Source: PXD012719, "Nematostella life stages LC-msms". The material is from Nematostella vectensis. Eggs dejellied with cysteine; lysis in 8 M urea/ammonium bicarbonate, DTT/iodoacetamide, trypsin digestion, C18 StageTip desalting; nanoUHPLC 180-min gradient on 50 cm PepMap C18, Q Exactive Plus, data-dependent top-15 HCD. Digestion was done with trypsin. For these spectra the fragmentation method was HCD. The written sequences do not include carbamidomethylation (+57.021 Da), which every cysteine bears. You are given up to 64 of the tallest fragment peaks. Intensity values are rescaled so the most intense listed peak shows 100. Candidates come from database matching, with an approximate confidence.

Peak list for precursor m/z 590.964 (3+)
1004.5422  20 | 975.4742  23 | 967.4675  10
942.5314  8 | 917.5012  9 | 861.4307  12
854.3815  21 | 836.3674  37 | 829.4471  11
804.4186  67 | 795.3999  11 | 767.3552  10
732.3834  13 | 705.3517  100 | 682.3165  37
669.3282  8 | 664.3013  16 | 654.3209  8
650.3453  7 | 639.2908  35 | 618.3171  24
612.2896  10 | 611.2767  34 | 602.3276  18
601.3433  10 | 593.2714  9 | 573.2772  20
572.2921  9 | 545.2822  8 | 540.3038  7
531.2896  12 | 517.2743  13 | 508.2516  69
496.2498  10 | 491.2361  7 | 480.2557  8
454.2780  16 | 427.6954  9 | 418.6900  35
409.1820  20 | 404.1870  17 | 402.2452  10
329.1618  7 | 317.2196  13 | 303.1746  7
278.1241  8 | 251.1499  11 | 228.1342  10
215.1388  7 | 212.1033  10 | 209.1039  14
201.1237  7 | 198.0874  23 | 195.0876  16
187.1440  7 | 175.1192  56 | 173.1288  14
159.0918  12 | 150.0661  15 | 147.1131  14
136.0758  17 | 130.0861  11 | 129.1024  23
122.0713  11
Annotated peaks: y1 at 175.1192, y3 at 404.1870, y4 at 517.2743, y5 at 618.3171, y6 at 705.3517, y7 at 804.4186, y8 at 917.5012, y9 at 1004.5422, y15+++ at 545.2822, b2 at 209.1039, b4 at 409.1820, b5 at 508.2516, b6 at 639.2908, b7 at 767.3552, b8 at 854.3815, b8++ at 427.6954, b9 at 967.4675, b8-H2O at 836.3674, b8-H2O++ at 418.6900, a5 at 480.2557, internal SL-CO at 173.1288, internal TL-CO at 187.1440, internal SL at 201.1237, internal TL at 215.1388, internal LN at 228.1342
Sequence: HAAEVMQSLVSTLNDR - 99%
Modified residues: none; Elemental formula: C73H123N23O26S; Calculated monoisotopic mass: 1769.8730 Da; Bonds covered: 13 of 15; Protein: Endophilin-A (NEMVEDRAFT_v1g194841, A7SYP4); Position in protein: 228-243; Protein's organism: Nematostella vectensis; Observed mass: 1769.870 Da